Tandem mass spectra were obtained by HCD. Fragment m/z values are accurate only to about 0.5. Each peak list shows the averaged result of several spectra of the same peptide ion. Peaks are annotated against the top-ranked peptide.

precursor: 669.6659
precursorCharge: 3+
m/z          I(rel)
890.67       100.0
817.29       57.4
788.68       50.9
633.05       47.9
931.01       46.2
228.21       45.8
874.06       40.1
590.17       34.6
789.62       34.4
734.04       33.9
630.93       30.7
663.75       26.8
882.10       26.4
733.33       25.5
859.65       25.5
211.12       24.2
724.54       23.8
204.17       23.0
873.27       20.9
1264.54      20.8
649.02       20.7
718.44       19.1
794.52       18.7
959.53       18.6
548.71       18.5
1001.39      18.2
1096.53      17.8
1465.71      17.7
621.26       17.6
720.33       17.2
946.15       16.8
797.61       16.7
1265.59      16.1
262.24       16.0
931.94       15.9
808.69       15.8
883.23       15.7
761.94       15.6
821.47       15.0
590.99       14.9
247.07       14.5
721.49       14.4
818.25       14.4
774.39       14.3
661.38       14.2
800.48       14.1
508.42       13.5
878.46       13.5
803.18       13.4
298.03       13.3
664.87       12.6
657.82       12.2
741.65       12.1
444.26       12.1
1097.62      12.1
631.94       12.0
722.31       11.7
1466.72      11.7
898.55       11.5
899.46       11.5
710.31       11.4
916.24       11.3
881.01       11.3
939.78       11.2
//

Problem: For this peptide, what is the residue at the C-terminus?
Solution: Lysine, symbol K.

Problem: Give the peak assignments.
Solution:
204.17,y2
718.44,y6
959.53,y8
1096.53,y9
548.71,y9++
1264.54,y11
633.05,y11++
1465.71,y13
733.33,y13++
797.61,y14++
890.67,y15++
228.21,b2
931.01,b16++
444.26,y4-NH3
724.54,y13-H2O++
211.12,b2-NH3
663.75,prec-H2O+++
1097.62,y9 isotope
1265.59,y11 isotope
1466.72,y13 isotope

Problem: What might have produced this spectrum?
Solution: VQWQSNPAHLQAWQEGK (0.99)

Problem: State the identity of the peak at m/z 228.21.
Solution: At m/z 228.21: b2, corresponding to the first 2 residues (VQ), charge 1+.

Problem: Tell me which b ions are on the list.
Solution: b2 and b16.

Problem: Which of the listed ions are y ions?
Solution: y2, y6, y8, y9, y11, y13, y14 and y15.